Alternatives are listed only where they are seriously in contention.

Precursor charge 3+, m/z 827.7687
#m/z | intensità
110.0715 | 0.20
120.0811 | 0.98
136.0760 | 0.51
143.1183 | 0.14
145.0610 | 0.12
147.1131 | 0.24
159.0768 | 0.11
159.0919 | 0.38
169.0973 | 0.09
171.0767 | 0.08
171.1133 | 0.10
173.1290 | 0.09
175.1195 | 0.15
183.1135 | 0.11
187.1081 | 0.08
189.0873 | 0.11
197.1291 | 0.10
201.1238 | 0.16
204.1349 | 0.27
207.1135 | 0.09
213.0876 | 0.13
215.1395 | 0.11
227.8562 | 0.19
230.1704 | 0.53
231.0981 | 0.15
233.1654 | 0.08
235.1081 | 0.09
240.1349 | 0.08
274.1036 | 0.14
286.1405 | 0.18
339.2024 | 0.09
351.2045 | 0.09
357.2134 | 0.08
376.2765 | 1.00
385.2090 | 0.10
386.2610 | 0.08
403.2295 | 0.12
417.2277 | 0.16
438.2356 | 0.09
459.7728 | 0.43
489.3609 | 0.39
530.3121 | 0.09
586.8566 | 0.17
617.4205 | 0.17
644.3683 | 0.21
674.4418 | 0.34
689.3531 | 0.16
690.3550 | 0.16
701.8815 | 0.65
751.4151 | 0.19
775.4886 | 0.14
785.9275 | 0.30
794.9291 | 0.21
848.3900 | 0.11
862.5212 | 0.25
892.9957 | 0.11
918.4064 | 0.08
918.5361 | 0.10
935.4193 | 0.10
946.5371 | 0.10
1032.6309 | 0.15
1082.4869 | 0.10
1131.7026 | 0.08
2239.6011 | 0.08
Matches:
1. SGETEDSFIGDLVVGLSTGQIK[+229.1629]	90%
Formula: C105[13C]4H178N25[15N]O39; Mass error: -0.3 ppm; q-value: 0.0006; Precursor neutral mass: 2480.284 Da; Residues the ladder does not order: S1-G2, T4-V13, G15-L16
Labelled peaks:
ion	m/z
y1	376.2765
immonium F	120.0811
cleaved tag	230.1704
y2	489.3609
y4	674.4418
y6	862.5212
int IGD	286.1405
y3	617.4205
y8	1032.6309
y5	775.4886
b3	274.1036
b2	145.0610
int GDLV	385.2090
int VGLS	357.2134
y9	1131.7026

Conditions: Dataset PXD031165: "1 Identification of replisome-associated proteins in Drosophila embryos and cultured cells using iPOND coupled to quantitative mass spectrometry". The sample under study is from Drosophila melanogaster. Experimental condition: extract: iPOND streptavidin pull-down of EdU-labelled nascent chromatin; multiplexed conditions: EdU pulse and thymidine chase replicates. The digestion used trypsin. Fragmentation type: HCD.